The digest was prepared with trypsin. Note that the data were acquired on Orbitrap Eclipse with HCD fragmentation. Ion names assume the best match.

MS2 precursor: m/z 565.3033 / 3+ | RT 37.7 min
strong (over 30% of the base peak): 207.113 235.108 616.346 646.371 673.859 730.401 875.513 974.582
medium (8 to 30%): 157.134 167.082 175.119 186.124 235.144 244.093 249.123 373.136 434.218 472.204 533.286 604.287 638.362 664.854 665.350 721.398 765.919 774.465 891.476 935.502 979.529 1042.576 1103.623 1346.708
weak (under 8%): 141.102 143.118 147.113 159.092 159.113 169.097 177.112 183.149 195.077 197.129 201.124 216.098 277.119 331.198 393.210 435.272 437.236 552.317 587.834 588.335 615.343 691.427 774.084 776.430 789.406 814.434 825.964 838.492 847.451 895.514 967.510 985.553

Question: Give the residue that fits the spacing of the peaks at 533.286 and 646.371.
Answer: Gap of 113.085 observed, consistent with residue mass 113.084 for leucine or isoleucine (L/I).

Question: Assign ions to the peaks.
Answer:
175.119,y_1 +R
434.218,y_3 +MQ
533.286,y_4 +V
646.371,y_5 +I
774.465,y_6 +K
875.513,y_7 +T
974.582,y_8 +V
1103.623,y_9 +E
552.317,y_9++
587.834,y_10++ +A
616.346,y_11++ +G
1346.708,y_12 +N[+0.9840]
673.859,y_12++
730.401,y_13++ +L
765.919,y_14++ +A
235.108,b_2 +YA
664.854,y_12-H2O++
665.350,y_12-NH3++
721.398,y_13-H2O++
207.113,a_2
847.451,parent++
201.124,int. VT
244.093,int. N[+0.9840]GA
373.136,int. N[+0.9840]GAE
588.335,y_10++ 13C

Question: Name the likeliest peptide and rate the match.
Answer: YALN[+0.9840]GAEVTKIVMQR
Reliability: almost certain
Alternatives: -

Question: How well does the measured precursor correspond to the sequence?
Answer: Using the theoretical m/z of 565.3029, one obtains an error of +0.7 ppm.

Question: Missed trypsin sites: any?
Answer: Missed after K10; count 1.

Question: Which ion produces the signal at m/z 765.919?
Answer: Peak at m/z 765.919, assigned y_14++: the last 14 residues (ALNGAEVTKIVMQR), charge 2+.

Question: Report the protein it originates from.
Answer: Small ribosomal subunit protein eS4 (RpS4, P41042), residues 54 to 68.